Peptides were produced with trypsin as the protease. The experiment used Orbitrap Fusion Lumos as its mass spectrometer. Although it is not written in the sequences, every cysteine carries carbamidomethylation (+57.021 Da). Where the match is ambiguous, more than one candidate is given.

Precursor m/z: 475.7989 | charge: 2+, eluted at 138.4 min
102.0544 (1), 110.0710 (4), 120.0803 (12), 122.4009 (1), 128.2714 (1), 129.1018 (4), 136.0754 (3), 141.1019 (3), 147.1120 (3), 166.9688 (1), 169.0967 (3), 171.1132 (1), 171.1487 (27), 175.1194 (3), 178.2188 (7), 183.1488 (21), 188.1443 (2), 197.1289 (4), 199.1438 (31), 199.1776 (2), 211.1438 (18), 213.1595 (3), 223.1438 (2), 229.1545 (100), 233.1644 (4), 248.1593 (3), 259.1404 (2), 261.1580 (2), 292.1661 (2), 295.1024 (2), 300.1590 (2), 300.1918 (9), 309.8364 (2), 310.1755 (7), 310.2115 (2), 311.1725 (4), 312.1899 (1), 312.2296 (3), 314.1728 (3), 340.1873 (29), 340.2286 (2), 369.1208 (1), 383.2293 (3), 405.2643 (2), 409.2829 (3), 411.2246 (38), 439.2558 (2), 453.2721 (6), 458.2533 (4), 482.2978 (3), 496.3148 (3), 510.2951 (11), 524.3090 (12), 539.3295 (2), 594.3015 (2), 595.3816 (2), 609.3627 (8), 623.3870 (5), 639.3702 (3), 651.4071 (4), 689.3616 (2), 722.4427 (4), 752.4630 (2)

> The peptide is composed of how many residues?
A total of 9 residues.

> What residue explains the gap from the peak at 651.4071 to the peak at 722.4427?
Gap 71.0356: alanine (A), residue mass 71.0371.

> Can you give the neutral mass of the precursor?
The neutral mass is 949.583 Da, from (m/z − 1.00728) × 2.

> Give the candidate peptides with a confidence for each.
VVLPIEAPI, probable

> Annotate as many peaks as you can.
imm. E = 102.0544, internal AP-CO = 141.1019, internal AP = 169.0967, a2 = 171.1487, b2 = 199.1438, y2-H2O = 211.1438, internal VL = 213.1595, y2 = 229.1545, y3 = 300.1918, internal VLP = 310.2115, b3 = 312.2296, internal IEA = 314.1728, internal PIE = 340.1873, b4 = 409.2829, y4-H2O = 411.2246, internal LPIE = 453.2721, y5-H2O = 524.3090, y6 = 639.3702, b6 = 651.4071, b7 = 722.4427